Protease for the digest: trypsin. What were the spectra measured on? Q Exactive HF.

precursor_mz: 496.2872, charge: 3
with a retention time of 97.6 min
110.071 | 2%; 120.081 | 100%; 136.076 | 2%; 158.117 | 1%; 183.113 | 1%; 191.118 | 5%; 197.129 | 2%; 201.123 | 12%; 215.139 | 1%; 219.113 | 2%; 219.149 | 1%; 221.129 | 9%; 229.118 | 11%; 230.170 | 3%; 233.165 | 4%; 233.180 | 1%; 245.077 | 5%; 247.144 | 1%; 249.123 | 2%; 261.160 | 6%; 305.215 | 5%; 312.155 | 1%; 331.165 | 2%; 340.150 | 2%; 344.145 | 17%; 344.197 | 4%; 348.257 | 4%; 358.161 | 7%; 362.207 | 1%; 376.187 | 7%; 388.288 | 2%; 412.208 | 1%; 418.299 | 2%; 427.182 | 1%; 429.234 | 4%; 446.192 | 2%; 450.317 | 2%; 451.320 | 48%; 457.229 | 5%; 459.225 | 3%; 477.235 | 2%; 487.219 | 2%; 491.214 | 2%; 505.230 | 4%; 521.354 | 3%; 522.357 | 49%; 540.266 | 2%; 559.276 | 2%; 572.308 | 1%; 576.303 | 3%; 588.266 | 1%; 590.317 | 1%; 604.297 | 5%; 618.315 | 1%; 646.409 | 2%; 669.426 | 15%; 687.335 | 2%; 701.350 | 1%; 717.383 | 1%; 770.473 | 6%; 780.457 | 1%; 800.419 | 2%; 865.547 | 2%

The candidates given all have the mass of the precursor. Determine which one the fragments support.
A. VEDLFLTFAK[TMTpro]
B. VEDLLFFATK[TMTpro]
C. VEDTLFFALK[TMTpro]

Candidate A. Matched b and y ions: 9 for A, 6 for B and 3 for C.

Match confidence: 0.99
Fragment ions: [(120.081, "immonium F"), (191.118, "internal FA-CO"), (197.129, "internal LT-H2O"), (201.123, "a2"), (215.139, "internal LT"), (219.113, "internal FA"), (221.129, "internal TF-CO"), (229.118, "b2"), (233.165, "internal LF-CO"), (245.077, "internal ED"), (249.123, "internal TF"), (261.160, "internal LF"), (305.215, "intact tag"), (340.150, "internal EDL-H2O"), (344.145, "b3"), (344.197, "internal FLT-H2O"), (358.161, "internal EDL"), (362.207, "internal FLT"), (376.187, "internal DLF"), (429.234, "a4"), (451.320, "y1"), (457.229, "b4"), (505.230, "internal EDLF"), (522.357, "y2"), (576.303, "a5"), (604.297, "b5"), (669.426, "y3"), (717.383, "b6"), (770.473, "y4"), (800.419, "b7-H2O"), (865.547, "y5-H2O")]